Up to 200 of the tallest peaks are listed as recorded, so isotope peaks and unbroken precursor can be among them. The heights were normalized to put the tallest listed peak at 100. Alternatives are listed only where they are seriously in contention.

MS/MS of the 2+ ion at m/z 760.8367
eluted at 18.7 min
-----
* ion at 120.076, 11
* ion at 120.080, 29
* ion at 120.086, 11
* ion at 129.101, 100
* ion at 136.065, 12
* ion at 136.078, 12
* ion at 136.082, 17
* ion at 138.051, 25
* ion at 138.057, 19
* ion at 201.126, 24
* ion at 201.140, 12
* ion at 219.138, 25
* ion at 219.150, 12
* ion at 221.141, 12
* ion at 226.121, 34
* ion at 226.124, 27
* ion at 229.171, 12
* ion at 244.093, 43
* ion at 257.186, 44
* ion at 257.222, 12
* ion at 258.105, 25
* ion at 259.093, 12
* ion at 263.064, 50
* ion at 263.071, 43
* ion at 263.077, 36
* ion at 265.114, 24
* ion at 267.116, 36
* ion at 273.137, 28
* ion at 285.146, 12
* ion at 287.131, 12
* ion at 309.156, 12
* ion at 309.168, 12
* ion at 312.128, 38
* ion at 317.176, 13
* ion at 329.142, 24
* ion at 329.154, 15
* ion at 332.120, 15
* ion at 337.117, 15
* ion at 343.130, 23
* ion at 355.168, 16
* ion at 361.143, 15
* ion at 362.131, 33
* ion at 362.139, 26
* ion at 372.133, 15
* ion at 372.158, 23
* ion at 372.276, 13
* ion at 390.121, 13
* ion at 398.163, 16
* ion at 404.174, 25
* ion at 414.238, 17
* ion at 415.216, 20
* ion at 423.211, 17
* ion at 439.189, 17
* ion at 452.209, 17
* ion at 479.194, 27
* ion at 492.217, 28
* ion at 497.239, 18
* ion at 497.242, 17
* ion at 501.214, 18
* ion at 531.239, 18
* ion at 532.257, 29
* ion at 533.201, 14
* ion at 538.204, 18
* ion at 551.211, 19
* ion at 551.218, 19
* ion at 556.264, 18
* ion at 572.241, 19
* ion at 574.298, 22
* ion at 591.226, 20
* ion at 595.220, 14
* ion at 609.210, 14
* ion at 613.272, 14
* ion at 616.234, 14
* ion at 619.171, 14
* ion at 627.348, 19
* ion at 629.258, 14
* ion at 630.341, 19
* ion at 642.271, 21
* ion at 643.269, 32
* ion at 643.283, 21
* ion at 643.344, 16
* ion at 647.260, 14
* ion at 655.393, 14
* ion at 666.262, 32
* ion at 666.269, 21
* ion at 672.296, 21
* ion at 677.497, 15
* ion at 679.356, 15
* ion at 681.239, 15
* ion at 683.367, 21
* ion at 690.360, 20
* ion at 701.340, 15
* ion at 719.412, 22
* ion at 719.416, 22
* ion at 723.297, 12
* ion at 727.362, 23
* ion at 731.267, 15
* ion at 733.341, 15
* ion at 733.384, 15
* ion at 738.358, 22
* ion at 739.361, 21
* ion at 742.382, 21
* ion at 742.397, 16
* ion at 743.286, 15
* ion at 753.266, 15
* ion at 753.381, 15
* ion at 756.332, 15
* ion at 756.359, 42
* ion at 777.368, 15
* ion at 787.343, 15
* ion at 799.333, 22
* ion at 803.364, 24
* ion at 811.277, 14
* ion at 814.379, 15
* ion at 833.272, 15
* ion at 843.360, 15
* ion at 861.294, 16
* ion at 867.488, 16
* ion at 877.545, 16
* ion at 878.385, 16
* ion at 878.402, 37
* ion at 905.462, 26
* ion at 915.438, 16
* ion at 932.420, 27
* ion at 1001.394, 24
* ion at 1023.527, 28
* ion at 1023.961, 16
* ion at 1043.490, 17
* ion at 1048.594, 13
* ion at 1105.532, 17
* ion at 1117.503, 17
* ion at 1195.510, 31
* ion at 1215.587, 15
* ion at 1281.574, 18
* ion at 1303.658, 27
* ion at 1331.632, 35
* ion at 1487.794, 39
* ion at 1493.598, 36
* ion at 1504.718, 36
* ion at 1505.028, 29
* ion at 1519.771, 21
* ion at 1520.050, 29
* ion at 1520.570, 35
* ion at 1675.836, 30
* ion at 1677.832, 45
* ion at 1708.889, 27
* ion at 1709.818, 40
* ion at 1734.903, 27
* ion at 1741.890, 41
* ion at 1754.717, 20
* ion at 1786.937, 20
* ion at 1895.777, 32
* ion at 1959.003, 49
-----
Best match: DQQEAALVDM[Oxidation]VNDG - 90%
Formula: C60H97N17O27S; Calculated monoisotopic mass: 1519.6461 Da; Precursor mass error: +8.4 ppm; Share of listed intensity explained: 11%; Source protein: Glutathione S-transferase P (GSTP1, P09211); Residues: 83-96; Precursor neutral mass: 1519.659 Da
Ions assigned: b2 244.093; b3 372.158; y4 404.174; b4 501.214; y5-H2O 533.201; y5 551.211; b5 572.241; b6 643.269; y6 666.262; b7-H2O 738.358; b7-H2O isotope 739.361; b7 756.359; y8 878.385; y9-NH3 932.420; b10 1117.503

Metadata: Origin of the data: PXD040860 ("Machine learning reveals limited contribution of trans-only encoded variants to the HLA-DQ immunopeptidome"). The sample comes from Homo sapiens. HLA-DQ affinity purification with SPVL3 antibody from cell pellets, acid elution, offline C18 RP-HPLC fractionation at pH 2 (2-min fractions), with iRT peptides added; nanoLC C18 gradient, TripleTOF 5600, positive mode IDA with CID. The sample: run type: fraction series; strain: IHW09063; material: HLA-homozygous B lymphoblastoid cells; medium: RPMI with 15% fetal bovine serum and sodium pyruvate; extract: HLA-DQ-bound peptides (SPVL3 antibody affinity eluate); fraction: RP-HPLC fraction 22. No enzymatic digestion preceded the measurement of these peptides. Run on TripleTOF 5600.